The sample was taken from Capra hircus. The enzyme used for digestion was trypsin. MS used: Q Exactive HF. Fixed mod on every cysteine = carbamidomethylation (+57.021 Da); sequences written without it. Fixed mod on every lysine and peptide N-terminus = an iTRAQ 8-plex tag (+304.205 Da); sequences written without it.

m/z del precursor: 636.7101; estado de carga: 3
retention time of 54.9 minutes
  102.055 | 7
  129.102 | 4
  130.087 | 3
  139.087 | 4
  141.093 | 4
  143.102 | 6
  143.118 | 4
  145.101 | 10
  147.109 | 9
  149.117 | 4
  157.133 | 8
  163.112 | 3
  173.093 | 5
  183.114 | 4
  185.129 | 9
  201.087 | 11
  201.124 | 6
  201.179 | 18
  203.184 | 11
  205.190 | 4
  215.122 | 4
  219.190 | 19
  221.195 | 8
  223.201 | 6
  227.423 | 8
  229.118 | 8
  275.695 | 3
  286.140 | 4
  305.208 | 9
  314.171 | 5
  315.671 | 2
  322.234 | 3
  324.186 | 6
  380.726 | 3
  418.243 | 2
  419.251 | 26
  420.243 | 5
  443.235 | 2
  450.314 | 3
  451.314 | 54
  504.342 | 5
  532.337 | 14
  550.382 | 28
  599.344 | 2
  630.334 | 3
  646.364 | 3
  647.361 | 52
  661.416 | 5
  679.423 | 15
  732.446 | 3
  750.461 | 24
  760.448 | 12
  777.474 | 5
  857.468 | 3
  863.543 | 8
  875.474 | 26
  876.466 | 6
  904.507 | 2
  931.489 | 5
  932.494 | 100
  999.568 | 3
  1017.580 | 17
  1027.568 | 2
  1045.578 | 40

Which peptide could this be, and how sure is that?
NLDLDGIIAEVK
Match probability: 0.99
Other possibilities: none found

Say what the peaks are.
102.055 → immonium E
157.133 → internal IA-CO
173.093 → internal AE-CO
185.129 → internal IA
201.087 → internal AE
201.124 → internal LD-CO
229.118 → internal LD
275.695 → y2++
286.140 → internal LDG
305.208 → tag ion
314.171 → internal IAE
419.251 → b1
451.314 → y1
504.342 → a2
532.337 → b2
550.382 → y2
630.334 → b3-NH3
647.361 → b3
661.416 → y3-H2O
679.423 → y3
732.446 → y4-H2O
750.461 → y4
760.448 → b4
857.468 → b5-H2O
863.543 → y5
875.474 → b5
932.494 → b6
1017.580 → a7
1027.568 → b7-H2O
1045.578 → b7

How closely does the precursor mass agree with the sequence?
Calculation gives m/z 636.7136, hence an error of -5.5 ppm.

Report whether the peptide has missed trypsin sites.
None present.

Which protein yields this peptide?
Keratin, type II cytoskeletal 8 (KRT8, A0A452F6A0), residues 260 to 271; it is shared, with other genes numbering 1.